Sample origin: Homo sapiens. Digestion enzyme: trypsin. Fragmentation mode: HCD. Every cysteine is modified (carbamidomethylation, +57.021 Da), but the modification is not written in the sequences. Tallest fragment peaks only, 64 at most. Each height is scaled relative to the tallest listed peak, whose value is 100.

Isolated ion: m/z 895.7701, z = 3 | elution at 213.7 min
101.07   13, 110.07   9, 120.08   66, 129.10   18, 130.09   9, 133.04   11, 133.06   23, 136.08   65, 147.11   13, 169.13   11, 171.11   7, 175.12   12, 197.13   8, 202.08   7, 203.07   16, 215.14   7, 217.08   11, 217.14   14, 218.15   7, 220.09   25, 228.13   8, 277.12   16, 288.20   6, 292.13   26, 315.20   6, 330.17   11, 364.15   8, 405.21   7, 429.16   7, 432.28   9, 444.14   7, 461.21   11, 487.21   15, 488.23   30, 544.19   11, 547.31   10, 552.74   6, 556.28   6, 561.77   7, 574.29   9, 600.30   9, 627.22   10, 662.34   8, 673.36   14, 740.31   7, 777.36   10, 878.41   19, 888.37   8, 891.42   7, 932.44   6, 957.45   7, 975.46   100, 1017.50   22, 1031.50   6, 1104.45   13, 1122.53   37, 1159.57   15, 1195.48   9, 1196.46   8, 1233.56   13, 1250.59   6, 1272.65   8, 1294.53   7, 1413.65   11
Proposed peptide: LMSELVSN[+0.9840]GVQIYQFPTDDDTIAK
Posterior probability: 0.99
PTMs: deamidation on N8; Chemical formula: C118H185N27O42S; Theoretical neutral mass: 2684.2891 Da; Precursor mass error: -0.2 ppm; Source protein: Septin-10 (SEPTIN10, Q9P0V9); Organism: Homo sapiens; Measured neutral mass: 2684.288 Da; Order not fixed by the main ion series: L1-E4, S7-G9, T21-I22
Interpreted peaks:
147.11	y1
218.15	y2
432.28	y4
547.31	y5
662.34	y6
777.36	y7
878.41	y8
975.46	y9
488.23	y9++
1122.53	y10
561.77	y10++
1250.59	y11
1413.65	y12
461.21	b4
574.29	b5
673.36	b6
932.44	b9
1031.50	b10
1159.57	b11
1272.65	b12
129.10	y1-H2O
130.09	y1-NH3
957.45	y9-H2O
1233.56	y11-NH3
556.28	b5-H2O
217.14	a2
197.13	internal-TI-H2O
203.07	internal-SN[+0.9840]
215.14	internal-TI
217.08	internal-SE
228.13	internal-VQ
292.13	internal-YQ
330.17	internal-SEL
405.21	internal-QIY
429.16	internal-PTDD
544.19	internal-PTDDD
101.07	Imm-Q
120.08	Imm-F
136.08	Imm-Y